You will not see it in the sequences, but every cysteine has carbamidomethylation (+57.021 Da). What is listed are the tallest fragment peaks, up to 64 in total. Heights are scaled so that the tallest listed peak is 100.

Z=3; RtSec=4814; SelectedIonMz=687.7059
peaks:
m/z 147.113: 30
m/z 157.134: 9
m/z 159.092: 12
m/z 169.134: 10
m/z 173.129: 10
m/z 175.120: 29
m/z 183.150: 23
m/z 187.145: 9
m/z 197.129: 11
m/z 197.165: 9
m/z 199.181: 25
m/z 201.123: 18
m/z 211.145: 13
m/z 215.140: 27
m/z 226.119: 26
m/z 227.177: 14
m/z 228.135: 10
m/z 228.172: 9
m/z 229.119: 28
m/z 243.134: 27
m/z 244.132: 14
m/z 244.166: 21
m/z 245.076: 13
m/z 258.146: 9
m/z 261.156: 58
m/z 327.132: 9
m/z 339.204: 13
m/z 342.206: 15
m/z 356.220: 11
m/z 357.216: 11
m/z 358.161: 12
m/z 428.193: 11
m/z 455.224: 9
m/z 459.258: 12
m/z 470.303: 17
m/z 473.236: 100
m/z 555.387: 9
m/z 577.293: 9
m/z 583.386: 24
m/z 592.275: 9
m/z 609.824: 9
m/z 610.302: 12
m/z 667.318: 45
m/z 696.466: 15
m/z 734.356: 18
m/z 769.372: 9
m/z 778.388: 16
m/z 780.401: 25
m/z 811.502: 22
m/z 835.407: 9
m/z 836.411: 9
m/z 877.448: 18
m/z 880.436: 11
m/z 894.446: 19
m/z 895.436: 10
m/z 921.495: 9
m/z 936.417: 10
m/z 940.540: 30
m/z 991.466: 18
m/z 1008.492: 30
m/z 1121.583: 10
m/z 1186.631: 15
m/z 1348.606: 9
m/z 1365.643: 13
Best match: KVEIIIDELNNLGHPDNK
P(correct): 0.99
Modified residues: none; Calculated mass: 2060.0902 Da; Mass error: +2.7 ppm; Explained intensity: 68%; Backbone bonds with an ion: 15 of 17; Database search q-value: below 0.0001; Taxon: Homo sapiens; Order taken from the database: K1-V2, P15-D16
Fragment ions: y4 = 473.236, y2 = 261.156, y6 = 667.318, y9 = 1008.492, b8 = 940.540, y1 = 147.113, int(VE) = 229.119, int(EI-CO) = 215.140, int(EI) = 243.134, int(II-CO) = 199.181, y7 = 780.401, b5 = 583.386, b7 = 811.502, y8 = 894.446, int(VE-CO) = 201.123, y9-NH3 = 991.466, b4 = 470.303, b6 = 696.466, int(VEI) = 342.206, y2-NH3 = 244.132, int(II) = 227.177, int(DE) = 245.076, b3-H2O = 339.204, b2-NH3 = 211.145, y12 = 1365.643, int(IDE) = 358.161, y5 = 610.302, int(EII) = 356.220, b3 = 357.216, int(LN) = 228.135, y10 = 1121.583, int(PDN) = 327.132, b2 = 228.172, a5 = 555.387, y12-NH3 = 1348.606, y4-H2O = 455.224

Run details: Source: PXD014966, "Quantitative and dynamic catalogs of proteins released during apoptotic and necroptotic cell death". Sample species: Homo sapiens. Recorded for this sample: time: 7 h; method: label-free. The protease here was trypsin. Fragmentation type: HCD.